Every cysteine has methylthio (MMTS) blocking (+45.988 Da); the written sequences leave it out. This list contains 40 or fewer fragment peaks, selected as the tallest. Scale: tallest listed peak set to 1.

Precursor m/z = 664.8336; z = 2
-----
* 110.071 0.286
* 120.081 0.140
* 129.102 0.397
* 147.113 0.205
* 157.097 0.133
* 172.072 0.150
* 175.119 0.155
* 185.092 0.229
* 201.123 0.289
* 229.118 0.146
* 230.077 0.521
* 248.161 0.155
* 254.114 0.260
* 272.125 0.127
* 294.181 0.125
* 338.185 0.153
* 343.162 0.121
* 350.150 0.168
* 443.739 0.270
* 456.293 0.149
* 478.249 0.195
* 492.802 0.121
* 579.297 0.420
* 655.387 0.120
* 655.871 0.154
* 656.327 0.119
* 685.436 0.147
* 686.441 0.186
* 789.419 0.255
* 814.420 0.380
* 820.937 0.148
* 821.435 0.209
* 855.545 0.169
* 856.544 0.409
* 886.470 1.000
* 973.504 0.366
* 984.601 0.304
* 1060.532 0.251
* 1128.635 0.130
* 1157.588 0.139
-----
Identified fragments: 147.11 is y1, 789.42 is y7, 886.47 is y8, 443.74 is y8 2+, 973.50 is y9, 1060.53 is y10, 1157.59 is y11, 579.30 is y11 2+, 172.07 is b2, 129.10 is y1-H2O, 478.25 is y9-H2O 2+, 254.11 is internal PSS-H2O, 272.13 is internal PSS, 294.18 is internal PPV
Call: GNPSSPPVVDTMK
ID confidence: 99%
Modifications: none | Mass error: +6.4 ppm | Bonds covered: 6 of 12

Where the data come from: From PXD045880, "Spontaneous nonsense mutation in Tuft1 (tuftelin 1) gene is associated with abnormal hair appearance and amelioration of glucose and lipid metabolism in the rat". Sample from Rattus norvegicus. Experimental condition: strain: BXH6 recombinant inbred; material: liver; genotype: Tuft1 nonsense mutant. Proteolytic enzyme: trypsin. Mass spectrometer: Orbitrap Exploris 480. Fragmentation method: HCD.